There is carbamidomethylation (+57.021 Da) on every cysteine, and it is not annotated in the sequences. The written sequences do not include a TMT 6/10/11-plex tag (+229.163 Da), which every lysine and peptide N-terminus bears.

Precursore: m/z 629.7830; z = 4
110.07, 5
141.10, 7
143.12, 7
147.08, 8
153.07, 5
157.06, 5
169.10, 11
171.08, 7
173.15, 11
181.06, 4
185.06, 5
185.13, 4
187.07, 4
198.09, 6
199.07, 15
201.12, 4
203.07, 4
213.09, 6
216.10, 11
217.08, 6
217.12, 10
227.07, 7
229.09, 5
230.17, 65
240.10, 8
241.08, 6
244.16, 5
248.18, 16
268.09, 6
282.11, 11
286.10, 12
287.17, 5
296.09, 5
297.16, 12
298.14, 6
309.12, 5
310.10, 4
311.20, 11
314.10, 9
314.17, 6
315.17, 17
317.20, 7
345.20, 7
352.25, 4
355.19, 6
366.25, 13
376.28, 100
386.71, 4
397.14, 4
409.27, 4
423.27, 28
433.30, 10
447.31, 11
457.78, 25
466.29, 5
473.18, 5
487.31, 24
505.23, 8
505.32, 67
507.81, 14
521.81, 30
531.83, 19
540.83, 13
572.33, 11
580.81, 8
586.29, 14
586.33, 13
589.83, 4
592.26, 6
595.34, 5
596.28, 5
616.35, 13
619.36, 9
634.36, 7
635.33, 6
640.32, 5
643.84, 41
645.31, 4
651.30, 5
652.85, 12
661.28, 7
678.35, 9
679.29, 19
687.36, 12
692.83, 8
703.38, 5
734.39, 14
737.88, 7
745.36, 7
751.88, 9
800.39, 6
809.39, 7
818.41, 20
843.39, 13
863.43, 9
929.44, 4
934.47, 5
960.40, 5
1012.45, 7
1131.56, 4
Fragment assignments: 376.28 (y1 +K) | 505.32 (y2 +E) | 634.36 (y3 +E) | 317.20 (b1 +S) | 366.25 (b3++ +GK) | 423.27 (b4++ +N) | 692.83 (b8++) | 487.31 (y2-H2O) | 244.16 (y2-H2O++) | 616.35 (y3-H2O) | 703.38 (y4-H3PO4) | 818.41 (y5-H3PO4) | 457.78 (b5-H3PO4++) | 521.81 (b6-H3PO4++) | 586.33 (b7-H3PO4++) | 643.84 (b8-H3PO4++) | 687.36 (b9-H3PO4++) | 751.88 (b10-H3PO4++) | 809.39 (b11-H3PO4++) | 230.17 (cleaved tag)
Interpretation: SGKNS[Phospho]QEDSEDS[Phospho]EEK
Certainty: very strong
PTMs: phosphorylation on S5 and phosphorylation on S12
Formula: C87[13C]12H163N22[15N]3O46P2
Calculated mass: 2515.0973 Da
Error: +2.2 ppm
Share of listed intensity explained: 45%
Cleavages seen: 7 of 14
Source protein: Nuclear ubiquitous casein and cyclin-dependent kinase substrate 1 (Nucks1, Q80XU3)
Location: 50-64
Organism: Mus musculus
Measured neutral mass: 2515.103 Da

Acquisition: Source species: Mus musculus. Sample conditions: strain: C57BL/6J; material: pancreatic islets.